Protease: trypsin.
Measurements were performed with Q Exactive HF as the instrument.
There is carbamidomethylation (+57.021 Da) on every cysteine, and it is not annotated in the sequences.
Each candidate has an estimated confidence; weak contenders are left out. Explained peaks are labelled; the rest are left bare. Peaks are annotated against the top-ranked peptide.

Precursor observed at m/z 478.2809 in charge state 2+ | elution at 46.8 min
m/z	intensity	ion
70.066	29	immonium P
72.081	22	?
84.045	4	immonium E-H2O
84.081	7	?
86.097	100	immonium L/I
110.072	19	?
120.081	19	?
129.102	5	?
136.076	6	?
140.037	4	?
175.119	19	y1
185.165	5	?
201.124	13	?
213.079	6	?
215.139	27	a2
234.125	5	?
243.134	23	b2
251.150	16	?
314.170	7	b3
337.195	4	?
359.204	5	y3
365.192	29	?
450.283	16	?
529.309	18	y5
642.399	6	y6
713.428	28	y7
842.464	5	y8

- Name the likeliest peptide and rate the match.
  IEALGLPSR - 99%

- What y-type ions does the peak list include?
  y1, y3, y5, y6, y7 and y8.

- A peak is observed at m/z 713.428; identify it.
  Identity of m/z 713.428: y7 - the last 7 residues (ALGLPSR), charge 1+.

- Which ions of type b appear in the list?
  b2 and b3.

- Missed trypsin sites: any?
  None.